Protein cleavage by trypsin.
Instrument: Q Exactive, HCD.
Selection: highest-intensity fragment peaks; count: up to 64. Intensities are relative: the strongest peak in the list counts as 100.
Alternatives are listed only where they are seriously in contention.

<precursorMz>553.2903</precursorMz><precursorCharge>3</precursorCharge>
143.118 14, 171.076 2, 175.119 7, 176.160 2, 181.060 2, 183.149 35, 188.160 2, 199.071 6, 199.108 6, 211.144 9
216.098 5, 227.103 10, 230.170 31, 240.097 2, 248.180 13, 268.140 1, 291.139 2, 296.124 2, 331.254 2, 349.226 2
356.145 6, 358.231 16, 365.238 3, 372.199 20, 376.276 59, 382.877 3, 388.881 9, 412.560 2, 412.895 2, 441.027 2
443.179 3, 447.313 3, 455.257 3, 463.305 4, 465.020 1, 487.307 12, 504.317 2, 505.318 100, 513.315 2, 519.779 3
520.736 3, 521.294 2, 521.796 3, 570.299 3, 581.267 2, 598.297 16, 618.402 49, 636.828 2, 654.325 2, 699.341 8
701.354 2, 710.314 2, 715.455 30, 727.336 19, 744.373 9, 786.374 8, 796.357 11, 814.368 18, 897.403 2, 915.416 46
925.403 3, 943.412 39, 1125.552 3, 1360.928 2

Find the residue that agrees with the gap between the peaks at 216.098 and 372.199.
Delta = 156.101; match: arginine (R) (residue mass 156.101).

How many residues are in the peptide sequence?
Peptide length = 12 residues.

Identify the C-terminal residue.
Lysine (K).

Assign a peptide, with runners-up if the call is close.
  SQRPEESEPLEK[TMT6plex] (almost certain)

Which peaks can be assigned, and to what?
183.149 -> internal-PL-CO | 199.071 -> b2-NH3 | 199.108 -> internal-PE-CO | 211.144 -> internal-PL | 216.098 -> b2 | 227.103 -> internal-PE | 230.170 -> tag ion | 291.139 -> b5-NH3^2 | 349.226 -> y4-H2O^2 | 356.145 -> internal-PEE | 358.231 -> y4^2 | 372.199 -> b3 | 376.276 -> y1 | 443.179 -> internal-PEES | 487.307 -> y2-H2O | 505.318 -> y2 | 520.736 -> b9^2 | 570.299 -> a5 | 581.267 -> b5-NH3 | 598.297 -> b5 | 618.402 -> y3 | 699.341 -> a6 | 710.314 -> b6-NH3 | 715.455 -> y4 | 727.336 -> b6 | 786.374 -> a7 | 796.357 -> b7-H2O | 814.368 -> b7 | 915.416 -> a8 | 925.403 -> b8-H2O | 943.412 -> b8

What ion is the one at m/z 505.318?
The peak at m/z 505.318 is assigned to y2, which represents the last 2 residues (EK), charge 1+.